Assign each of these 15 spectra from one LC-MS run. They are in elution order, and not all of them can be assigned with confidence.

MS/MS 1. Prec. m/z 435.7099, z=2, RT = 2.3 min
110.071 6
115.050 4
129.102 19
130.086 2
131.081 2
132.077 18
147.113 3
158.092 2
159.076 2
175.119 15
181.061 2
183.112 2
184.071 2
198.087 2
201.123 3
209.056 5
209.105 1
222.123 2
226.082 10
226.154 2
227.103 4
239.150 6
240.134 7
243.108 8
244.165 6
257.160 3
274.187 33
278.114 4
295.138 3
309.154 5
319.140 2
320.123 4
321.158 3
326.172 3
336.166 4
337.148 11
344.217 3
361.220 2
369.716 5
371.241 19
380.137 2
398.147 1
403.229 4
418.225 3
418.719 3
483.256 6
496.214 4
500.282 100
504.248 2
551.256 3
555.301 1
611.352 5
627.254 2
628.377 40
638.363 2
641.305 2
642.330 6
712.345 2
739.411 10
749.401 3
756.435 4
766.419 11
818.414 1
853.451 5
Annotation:
* 147.113 = y_1 +K
* 244.165 = y_2 +P
* 504.248 = y_4 +EM
* 641.305 = y_5 +H
* 321.158 = y_5++
* 712.345 = y_6 +A
* 159.076 = b_2 +GT
* 496.214 = b_5 +AHE
* 627.254 = b_6 +M
* 129.102 = y_1-H2O
* 130.086 = y_1-NH3
* 226.154 = y_2-H2O
* 131.081 = a_2
* 110.071 = immonium H
Peptide call: GTAHEMPK [high, 90%]
Mods: none | Theoretical neutral mass: 869.4065 Da | Backbone bonds with an ion: 6 of 7 | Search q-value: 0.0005 | Order not shown by the fragments: G1-T2

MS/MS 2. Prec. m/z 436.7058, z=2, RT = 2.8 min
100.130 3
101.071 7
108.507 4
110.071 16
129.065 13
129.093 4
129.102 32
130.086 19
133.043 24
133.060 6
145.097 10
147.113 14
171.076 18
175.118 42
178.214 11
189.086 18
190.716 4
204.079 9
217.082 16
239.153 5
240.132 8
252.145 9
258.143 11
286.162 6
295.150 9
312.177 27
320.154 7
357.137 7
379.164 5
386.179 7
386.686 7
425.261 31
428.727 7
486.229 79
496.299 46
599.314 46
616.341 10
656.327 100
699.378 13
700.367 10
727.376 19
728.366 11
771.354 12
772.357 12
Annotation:
* 175.118 = y_1 +R
* 312.177 = y_2 +H
* 425.261 = y_3 +L
* 496.299 = y_4 +A
* 656.327 = y_5 +C[+57.0215]
* 771.354 = y_6 +D
* 386.179 = y_6++
* 217.082 = b_2 +TD
* 295.150 = y_2-NH3
* 320.154 = y_5-NH3++
* 189.086 = a_2
* 110.071 = immonium H
* 133.043 = immonium C(cam)
Peptide call: TDC[+57.0215]ALHR [very high, 99%]
Mods: carbamidomethylation on C3 | Theoretical neutral mass: 871.3970 Da | Backbone bonds with an ion: 6 of 6 | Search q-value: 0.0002 | Order not shown by the fragments: none

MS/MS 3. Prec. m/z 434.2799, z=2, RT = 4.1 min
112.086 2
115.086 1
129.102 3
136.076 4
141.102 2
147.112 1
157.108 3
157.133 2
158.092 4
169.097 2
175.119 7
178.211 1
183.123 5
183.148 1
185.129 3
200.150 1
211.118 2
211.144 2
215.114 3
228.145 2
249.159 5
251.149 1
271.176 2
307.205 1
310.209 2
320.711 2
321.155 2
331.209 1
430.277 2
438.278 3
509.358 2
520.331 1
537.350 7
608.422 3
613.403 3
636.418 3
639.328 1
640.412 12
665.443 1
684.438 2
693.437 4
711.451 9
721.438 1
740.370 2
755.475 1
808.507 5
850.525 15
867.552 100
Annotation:
* 175.119 = y_1 +R
* 331.209 = y_3 +VG
* 430.277 = y_4 +V
* 640.412 = y_6 +PL
* 320.711 = y_6++
* 711.451 = y_7 +A
* 228.145 = b_2 +RA
* 438.278 = b_4 +PL
* 537.350 = b_5 +V
* 636.418 = b_6 +V
* 693.437 = b_7 +G
* 157.108 = y_1-H2O
* 158.092 = y_1-NH3
* 215.114 = y_2-NH3
* 211.118 = b_2-NH3
* 200.150 = a_2
* 509.358 = a_5
* 608.422 = a_6
* 665.443 = a_7
* 867.552 = p
* 112.086 = immonium R-NH3
Peptide call: RAPLVVGR [very high, 99%]
Mods: none | Theoretical neutral mass: 866.5450 Da | Backbone bonds with an ion: 6 of 7 | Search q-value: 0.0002 | Order not shown by the fragments: P3-L4

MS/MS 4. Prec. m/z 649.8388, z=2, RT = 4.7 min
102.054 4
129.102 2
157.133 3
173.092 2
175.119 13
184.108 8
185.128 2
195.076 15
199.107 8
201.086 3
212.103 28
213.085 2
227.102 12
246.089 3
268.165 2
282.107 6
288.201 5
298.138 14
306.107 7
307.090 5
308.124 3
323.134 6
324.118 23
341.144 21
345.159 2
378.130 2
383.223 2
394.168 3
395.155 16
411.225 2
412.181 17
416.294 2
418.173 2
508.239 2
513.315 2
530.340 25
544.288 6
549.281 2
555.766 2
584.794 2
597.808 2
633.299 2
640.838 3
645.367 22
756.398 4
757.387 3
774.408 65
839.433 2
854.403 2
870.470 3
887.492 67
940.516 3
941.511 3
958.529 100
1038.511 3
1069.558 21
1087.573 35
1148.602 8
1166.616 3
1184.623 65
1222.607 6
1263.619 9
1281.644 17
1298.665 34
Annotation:
* 175.119 = y_1 +R
* 288.201 = y_2 +L
* 416.294 = y_3 +K
* 530.340 = y_4 +N
* 645.367 = y_5 +D
* 774.408 = y_6 +E
* 887.492 = y_7 +I
* 958.529 = y_8 +A
* 1087.573 = y_9 +E
* 544.288 = y_9++
* 1184.623 = y_10 +P
* 212.103 = b_2 +NP
* 341.144 = b_3 +E
* 412.181 = b_4 +A
* 513.315 = y_4-NH3
* 756.398 = y_6-H2O
* 757.387 = y_6-NH3
* 870.470 = y_7-NH3
* 940.516 = y_8-H2O
* 1069.558 = y_9-H2O
* 1166.616 = y_10-H2O
* 195.076 = b_2-NH3
* 323.134 = b_3-H2O
* 324.118 = b_3-NH3
* 394.168 = b_4-H2O
* 395.155 = b_4-NH3
* 508.239 = b_5-NH3
* 184.108 = a_2
* 640.838 = p-H2O++
* 1298.665 = p
* 157.133 = int. AI-CO
* 173.092 = int. EA-CO
* 185.128 = int. AI
* 199.107 = int. PE-CO
* 201.086 = int. EA
* 227.102 = int. PE
* 298.138 = int. PEA
* 411.225 = int. PEAI
* 102.054 = immonium E
* 941.511 = y_8-H2O 13C
Peptide call: NPEAIEDNKLR [very high, 99%]
Mods: none | Theoretical neutral mass: 1297.6626 Da | Backbone bonds with an ion: 10 of 10 | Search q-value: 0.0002 | Order not shown by the fragments: none

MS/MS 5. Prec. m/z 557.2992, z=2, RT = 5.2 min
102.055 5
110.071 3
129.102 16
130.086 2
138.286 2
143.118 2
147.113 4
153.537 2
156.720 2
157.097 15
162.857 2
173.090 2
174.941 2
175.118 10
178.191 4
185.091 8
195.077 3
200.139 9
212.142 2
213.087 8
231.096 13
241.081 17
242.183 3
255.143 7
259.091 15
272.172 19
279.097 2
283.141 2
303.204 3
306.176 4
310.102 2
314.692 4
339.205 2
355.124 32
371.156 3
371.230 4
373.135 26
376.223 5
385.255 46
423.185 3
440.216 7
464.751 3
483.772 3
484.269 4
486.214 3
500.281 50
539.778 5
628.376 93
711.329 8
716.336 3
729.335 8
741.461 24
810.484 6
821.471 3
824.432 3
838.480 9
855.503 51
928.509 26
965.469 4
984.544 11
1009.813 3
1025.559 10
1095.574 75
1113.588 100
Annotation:
* 175.118 = y_1 +R
* 272.172 = y_2 +P
* 385.255 = y_3 +L
* 500.281 = y_4 +D
* 628.376 = y_5 +K
* 314.692 = y_5++
* 741.461 = y_6 +I
* 371.230 = y_6++
* 855.503 = y_7 +N
* 984.544 = y_8 +E
* 259.091 = b_2 +EE
* 373.135 = b_3 +N
* 486.214 = b_4 +I
* 729.335 = b_6 +KD
* 255.143 = y_2-NH3
* 306.176 = y_5-NH3++
* 838.480 = y_7-NH3
* 483.772 = y_8-H2O++
* 241.081 = b_2-H2O
* 355.124 = b_3-H2O
* 711.329 = b_6-H2O
* 102.055 = a_1
* 231.096 = a_2
* 1113.588 = p
* 242.183 = int. IK
* 484.269 = y_8-H2O++ 13C
Peptide call: EENIKDLPR [very high, 99%]
Mods: none | Theoretical neutral mass: 1112.5826 Da | Backbone bonds with an ion: 8 of 8 | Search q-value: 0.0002 | Order not shown by the fragments: none

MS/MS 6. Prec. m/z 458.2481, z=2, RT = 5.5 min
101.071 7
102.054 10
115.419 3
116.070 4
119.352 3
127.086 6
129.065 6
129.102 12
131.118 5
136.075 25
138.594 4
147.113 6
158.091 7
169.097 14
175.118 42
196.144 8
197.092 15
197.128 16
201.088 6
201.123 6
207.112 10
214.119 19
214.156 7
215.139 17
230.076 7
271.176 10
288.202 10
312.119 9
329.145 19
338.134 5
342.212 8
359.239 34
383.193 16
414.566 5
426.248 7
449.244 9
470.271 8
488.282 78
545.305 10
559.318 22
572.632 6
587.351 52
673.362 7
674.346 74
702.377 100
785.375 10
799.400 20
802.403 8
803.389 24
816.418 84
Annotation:
* 175.118 = y_1 +R
* 288.202 = y_2 +I
* 359.239 = y_3 +A
* 488.282 = y_4 +E
* 587.351 = y_5 +V
* 702.377 = y_6 +D
* 816.418 = y_7 +N
* 214.119 = b_2 +VN
* 329.145 = b_3 +D
* 158.091 = y_1-NH3
* 271.176 = y_2-NH3
* 342.212 = y_3-NH3
* 470.271 = y_4-H2O
* 799.400 = y_7-NH3
* 197.092 = b_2-NH3
* 312.119 = b_3-NH3
* 449.244 = p-H2O++
* 201.088 = int. EA
* 230.076 = int. ND
* 102.054 = immonium E
Peptide call: VNDVEAIR [very high, 99%]
Mods: none | Theoretical neutral mass: 914.4821 Da | Backbone bonds with an ion: 7 of 7 | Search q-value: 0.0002 | Order not shown by the fragments: none

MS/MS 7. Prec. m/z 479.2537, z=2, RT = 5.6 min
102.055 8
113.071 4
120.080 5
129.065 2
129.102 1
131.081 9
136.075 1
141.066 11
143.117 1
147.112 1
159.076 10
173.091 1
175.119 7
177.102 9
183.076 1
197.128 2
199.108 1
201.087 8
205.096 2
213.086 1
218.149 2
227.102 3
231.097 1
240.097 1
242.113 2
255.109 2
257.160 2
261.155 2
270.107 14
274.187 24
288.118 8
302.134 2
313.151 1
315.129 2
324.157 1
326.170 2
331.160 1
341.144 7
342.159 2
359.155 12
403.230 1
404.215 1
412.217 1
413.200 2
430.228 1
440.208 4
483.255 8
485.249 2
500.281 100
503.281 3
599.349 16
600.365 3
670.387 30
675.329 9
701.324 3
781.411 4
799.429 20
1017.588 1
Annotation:
* 175.119 = y_1 +R
* 274.187 = y_2 +V
* 403.230 = y_3 +E
* 500.281 = y_4 +P
* 599.349 = y_5 +V
* 670.387 = y_6 +A
* 799.429 = y_7 +E
* 159.076 = b_2 +GT
* 288.118 = b_3 +E
* 359.155 = b_4 +A
* 257.160 = y_2-NH3
* 483.255 = y_4-NH3
* 781.411 = y_7-H2O
* 141.066 = b_2-H2O
* 270.107 = b_3-H2O
* 341.144 = b_4-H2O
* 440.208 = b_5-H2O
* 131.081 = a_2
* 331.160 = a_4
* 173.091 = int. EA-CO
* 183.076 = int. EA-H2O
* 197.128 = int. VP
* 199.108 = int. PE-CO
* 201.087 = int. EA
* 213.086 = int. TE-H2O
* 227.102 = int. PE
* 231.097 = int. TE
* 302.134 = int. TEA
* 326.170 = int. VPE
* 102.055 = immonium E
Peptide call: GTEAVPEVR [very high, 99%]
Mods: none | Theoretical neutral mass: 956.4927 Da | Backbone bonds with an ion: 7 of 8 | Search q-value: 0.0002 | Order not shown by the fragments: G1-T2

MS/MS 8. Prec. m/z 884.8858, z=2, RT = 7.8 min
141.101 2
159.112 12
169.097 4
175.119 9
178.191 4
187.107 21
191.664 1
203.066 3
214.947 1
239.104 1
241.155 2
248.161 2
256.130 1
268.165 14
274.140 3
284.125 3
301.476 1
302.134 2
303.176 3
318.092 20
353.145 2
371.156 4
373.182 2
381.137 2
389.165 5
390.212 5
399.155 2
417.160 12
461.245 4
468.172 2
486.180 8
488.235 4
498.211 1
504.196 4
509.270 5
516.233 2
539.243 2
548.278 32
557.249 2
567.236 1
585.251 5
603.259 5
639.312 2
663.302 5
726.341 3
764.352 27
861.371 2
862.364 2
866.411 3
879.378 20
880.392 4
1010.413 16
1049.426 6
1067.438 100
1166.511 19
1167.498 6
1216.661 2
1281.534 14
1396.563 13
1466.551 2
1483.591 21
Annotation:
* 175.119 = y_1 +R
* 303.176 = y_2 +Q
* 390.212 = y_3 +S
* 461.245 = y_4 +A
* 548.278 = y_5 +S
* 663.302 = y_6 +D
* 764.352 = y_7 +T
* 879.378 = y_8 +D
* 1010.413 = y_9 +M
* 1067.438 = y_10 +G
* 1166.511 = y_11 +V
* 1281.534 = y_12 +D
* 1396.563 = y_13 +D
* 1483.591 = y_14 +S
* 187.107 = b_2 +VS
* 488.235 = b_5 +VSD
* 603.259 = b_6 +D
* 373.182 = y_3-NH3
* 861.371 = y_8-H2O
* 1049.426 = y_10-H2O
* 169.097 = b_2-H2O
* 268.165 = b_3-H2O
* 585.251 = b_6-H2O
* 159.112 = a_2
* 203.066 = int. SD
* 256.130 = int. SVS-H2O
* 274.140 = int. SVS
* 284.125 = int. VSD-H2O
* 302.134 = int. VSD
* 318.092 = int. SDD
* 389.165 = int. SVSD
* 417.160 = int. VSDD
Peptide call: VSVSDDVGMDTDSASQR [very high, 99%]
Mods: none | Theoretical neutral mass: 1767.7581 Da | Backbone bonds with an ion: 15 of 16 | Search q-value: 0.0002 | Order not shown by the fragments: V1-S2

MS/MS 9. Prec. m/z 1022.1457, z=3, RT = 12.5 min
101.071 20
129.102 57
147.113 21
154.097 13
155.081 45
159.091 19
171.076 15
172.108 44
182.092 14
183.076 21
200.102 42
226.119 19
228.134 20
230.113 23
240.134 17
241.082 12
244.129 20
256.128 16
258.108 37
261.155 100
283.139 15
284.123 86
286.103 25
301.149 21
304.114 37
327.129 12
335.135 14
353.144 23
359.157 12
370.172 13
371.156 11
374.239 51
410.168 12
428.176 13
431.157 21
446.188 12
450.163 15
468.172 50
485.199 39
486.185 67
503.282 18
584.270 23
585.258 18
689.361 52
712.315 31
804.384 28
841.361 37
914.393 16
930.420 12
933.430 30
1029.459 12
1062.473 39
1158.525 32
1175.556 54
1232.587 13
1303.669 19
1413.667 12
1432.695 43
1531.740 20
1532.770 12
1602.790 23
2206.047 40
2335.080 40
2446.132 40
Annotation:
* 147.113 = y_1 +K
* 261.155 = y_2 +N
* 374.239 = y_3 +I
* 503.282 = y_4 +E
* 689.361 = y_5 +W
* 804.384 = y_6 +D
* 933.430 = y_7 +E
* 1062.473 = y_8 +E
* 1175.556 = y_9 +L
* 1432.695 = y_11 +EK
* 1602.790 = y_13 +AV
* 2206.047 = y_19
* 2335.080 = y_20 +E
* 200.102 = b_2 +QA
* 301.149 = b_3 +T
* 129.102 = y_1-H2O
* 244.129 = y_2-NH3
* 1158.525 = y_9-NH3
* 2446.132 = y_21-NH3
* 182.092 = b_2-H2O
* 183.076 = b_2-NH3
* 283.139 = b_3-H2O
* 284.123 = b_3-NH3
* 370.172 = b_4-H2O
* 371.156 = b_4-NH3
* 485.199 = b_5-H2O
* 486.185 = b_5-NH3
* 584.270 = b_6-H2O
* 841.361 = b_8-H2O
* 101.071 = a_1
* 172.108 = a_2
* 228.134 = int. VQ
* 230.113 = int. TQ
* 258.108 = int. QE
* 286.103 = int. TSD-H2O
* 304.114 = int. TSD
* 359.157 = int. TQE
* 431.157 = int. EDW
* 446.188 = int. QEST
* 159.091 = immonium W
Peptide call: QATSDVQESTQESAAVEKLEEDWEINK [very high, 99%]
Mods: none | Theoretical neutral mass: 3063.4156 Da | Backbone bonds with an ion: 15 of 26 | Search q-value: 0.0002 | Order not shown by the fragments: Q1-A2, S4-Q7, S9-A14, A15-V16, E17-K18

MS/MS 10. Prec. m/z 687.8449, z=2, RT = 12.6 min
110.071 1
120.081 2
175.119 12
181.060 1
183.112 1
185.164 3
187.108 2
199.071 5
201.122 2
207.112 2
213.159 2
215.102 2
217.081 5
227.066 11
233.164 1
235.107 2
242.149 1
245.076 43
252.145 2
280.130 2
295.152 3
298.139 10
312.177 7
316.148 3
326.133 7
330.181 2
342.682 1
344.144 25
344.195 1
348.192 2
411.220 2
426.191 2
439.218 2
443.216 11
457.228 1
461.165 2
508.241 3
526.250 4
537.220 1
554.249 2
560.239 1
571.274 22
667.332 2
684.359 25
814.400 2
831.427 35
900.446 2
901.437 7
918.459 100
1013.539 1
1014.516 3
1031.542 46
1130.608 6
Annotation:
* 175.119 = y_1 +R
* 312.177 = y_2 +H
* 443.216 = y_3 +M
* 571.274 = y_4 +Q
* 684.359 = y_5 +I
* 342.682 = y_5++
* 831.427 = y_6 +F
* 918.459 = y_7 +S
* 1031.542 = y_8 +L
* 1130.608 = y_9 +V
* 245.076 = b_2 +ED
* 344.144 = b_3 +V
* 457.228 = b_4 +L
* 295.152 = y_2-NH3
* 426.191 = y_3-NH3
* 554.249 = y_4-NH3
* 667.332 = y_5-NH3
* 814.400 = y_6-NH3
* 900.446 = y_7-H2O
* 901.437 = y_7-NH3
* 1013.539 = y_8-H2O
* 1014.516 = y_8-NH3
* 227.066 = b_2-H2O
* 326.133 = b_3-H2O
* 439.218 = b_4-H2O
* 526.250 = b_5-H2O
* 217.081 = a_2
* 316.148 = a_3
* 183.112 = int. LS-H2O
* 185.164 = int. VL-CO
* 187.108 = int. DV-CO
* 201.122 = int. LS
* 207.112 = int. SF-CO
* 213.159 = int. VL
* 215.102 = int. DV
* 235.107 = int. SF
* 242.149 = int. IQ
* 330.181 = int. LSF-H2O
* 348.192 = int. LSF
* 110.071 = immonium H
* 120.081 = immonium F
Peptide call: EDVLSFIQMHR [very high, 99%]
Mods: none | Theoretical neutral mass: 1373.6762 Da | Backbone bonds with an ion: 9 of 10 | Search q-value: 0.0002 | Order not shown by the fragments: E1-D2

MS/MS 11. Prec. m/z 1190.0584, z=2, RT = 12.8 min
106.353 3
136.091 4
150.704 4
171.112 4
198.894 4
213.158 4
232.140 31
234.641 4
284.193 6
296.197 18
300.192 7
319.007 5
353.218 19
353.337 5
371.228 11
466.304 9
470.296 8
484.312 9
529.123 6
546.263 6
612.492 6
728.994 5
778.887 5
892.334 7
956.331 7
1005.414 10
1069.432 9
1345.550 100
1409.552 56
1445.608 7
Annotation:
* 232.140 = y_2 +GR
* 956.331 = y_8
* 1069.432 = y_9 +I
* 1409.552 = y_12 +PQD
* 484.312 = b_5
* 892.334 = y_8-CH4SO
* 1005.414 = y_9-CH4SO
* 1345.550 = y_12-CH4SO
* 296.197 = b_3-H2O
* 466.304 = b_5-H2O
* 300.192 = int. SLV
* 371.228 = int. SLVA
Peptide call: LSLVAVSNSVPQDIC[+57.0215]C[+57.0215]M[+15.9949]AADGR [low, 60%]

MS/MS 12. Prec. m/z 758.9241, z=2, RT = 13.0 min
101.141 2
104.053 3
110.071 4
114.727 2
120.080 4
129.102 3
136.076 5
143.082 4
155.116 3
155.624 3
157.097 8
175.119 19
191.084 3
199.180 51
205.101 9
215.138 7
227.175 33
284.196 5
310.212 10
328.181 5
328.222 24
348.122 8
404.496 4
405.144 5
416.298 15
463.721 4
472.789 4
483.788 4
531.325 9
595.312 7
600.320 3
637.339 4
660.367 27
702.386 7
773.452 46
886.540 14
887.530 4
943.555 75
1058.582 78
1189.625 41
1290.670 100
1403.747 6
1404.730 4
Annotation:
* 175.119 = y_1 +R
* 416.298 = y_3 +IK
* 531.325 = y_4 +D
* 660.367 = y_5 +E
* 773.452 = y_6 +I
* 886.540 = y_7 +L
* 943.555 = y_8 +G
* 1058.582 = y_9 +D
* 1189.625 = y_10 +M
* 595.312 = y_10++
* 1290.670 = y_11 +T
* 1403.747 = y_12 +L
* 702.386 = y_12++
* 227.175 = b_2 +IL
* 328.222 = b_3 +T
* 310.212 = b_3-H2O
* 199.180 = a_2
* 215.138 = int. LT
* 284.196 = int. GLI
* 348.122 = int. TMD
* 405.144 = int. TMDG
* 104.053 = immonium M
Peptide call: ILTMDGLIEDIKR [very high, 99%]
Mods: none | Theoretical neutral mass: 1515.8331 Da | Backbone bonds with an ion: 11 of 12 | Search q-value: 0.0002 | Order not shown by the fragments: I11-K12

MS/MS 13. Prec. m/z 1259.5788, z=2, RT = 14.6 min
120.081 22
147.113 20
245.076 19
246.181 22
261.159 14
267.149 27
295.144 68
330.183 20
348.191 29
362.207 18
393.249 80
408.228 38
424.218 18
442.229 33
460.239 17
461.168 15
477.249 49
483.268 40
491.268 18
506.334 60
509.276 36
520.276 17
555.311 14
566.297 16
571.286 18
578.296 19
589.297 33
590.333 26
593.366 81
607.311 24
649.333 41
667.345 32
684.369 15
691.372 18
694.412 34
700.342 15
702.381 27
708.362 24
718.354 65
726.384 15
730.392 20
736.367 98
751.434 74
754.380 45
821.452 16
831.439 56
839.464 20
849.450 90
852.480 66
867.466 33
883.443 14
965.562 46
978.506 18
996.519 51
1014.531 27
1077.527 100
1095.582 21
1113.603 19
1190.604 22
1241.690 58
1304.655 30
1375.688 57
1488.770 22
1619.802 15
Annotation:
* 483.268 = y_4
* 1077.527 = y_9
* 1190.604 = y_10 +L
* 1304.655 = y_11 +N
* 1375.688 = y_12 +A
* 1488.770 = y_13 +I
* 1619.802 = y_14 +M
* 245.076 = b_2 +DE
* 736.367 = y_13-NH3++
* 461.168 = b_4-H2O
* 120.081 = immonium F
Peptide call: DEFSYQEMIANLPLC[+57.0215]SHPNPR [high, 90%]
Mods: carbamidomethylation on C15 | Theoretical neutral mass: 2517.1417 Da | Backbone bonds with an ion: 8 of 20 | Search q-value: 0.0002 | Order not shown by the fragments: D1-E2, F3-E7, P13-H17, P18-R21

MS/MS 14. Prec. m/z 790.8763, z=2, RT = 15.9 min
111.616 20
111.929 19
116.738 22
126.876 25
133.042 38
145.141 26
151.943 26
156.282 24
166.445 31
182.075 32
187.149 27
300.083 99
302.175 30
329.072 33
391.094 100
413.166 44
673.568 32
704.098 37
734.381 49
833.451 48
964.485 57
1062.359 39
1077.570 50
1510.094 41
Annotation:
* 734.381 = y_6
* 833.451 = y_7 +V
* 964.485 = y_8 +M
* 1077.570 = y_9 +L
* 391.094 = b_3 +DDC[+57.0215]
* 133.042 = immonium C(cam)
Peptide call: DDC[+57.0215]LLMVWSVTNK [high, 90%]
Mods: carbamidomethylation on C3 | Theoretical neutral mass: 1579.7375 Da | Backbone bonds with an ion: 5 of 12 | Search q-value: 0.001 | Order not shown by the fragments: D1-C3, W8-K13

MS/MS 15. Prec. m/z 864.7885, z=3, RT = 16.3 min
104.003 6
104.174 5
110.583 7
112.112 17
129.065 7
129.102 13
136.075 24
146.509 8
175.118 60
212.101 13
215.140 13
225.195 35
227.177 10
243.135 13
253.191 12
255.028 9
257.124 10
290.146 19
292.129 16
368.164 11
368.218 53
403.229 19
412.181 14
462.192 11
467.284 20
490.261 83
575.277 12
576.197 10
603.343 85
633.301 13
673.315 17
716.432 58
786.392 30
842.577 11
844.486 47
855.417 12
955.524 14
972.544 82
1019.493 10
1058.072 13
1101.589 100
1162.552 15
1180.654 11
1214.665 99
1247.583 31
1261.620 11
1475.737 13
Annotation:
* 175.118 = y_1 +R
* 290.146 = y_2 +D
* 403.229 = y_3 +I
* 490.261 = y_4 +S
* 603.343 = y_5 +L
* 716.432 = y_6 +I
* 844.486 = y_7 +Q
* 972.544 = y_8 +Q
* 1101.589 = y_9 +E
* 1214.665 = y_10 +L
* 673.315 = b_6
* 786.392 = b_7 +L
* 633.301 = b_11++
* 955.524 = y_8-NH3
* 855.417 = b_8-H2O
* 1247.583 = b_11-H2O
* 215.140 = int. TI
* 243.135 = int. LE
* 257.124 = int. QQ
* 292.129 = int. YQ
* 136.075 = immonium Y
Peptide call: DKENSVLSYQTILEQQILSIDR [very high, 98%]
Mods: none | Theoretical neutral mass: 2591.3443 Da | Backbone bonds with an ion: 13 of 21 | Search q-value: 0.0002 | Order not shown by the fragments: D1-V6, S8-T11

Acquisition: The protein sample was treated with trypsin for digestion. Source instrument: Orbitrap Fusion Lumos.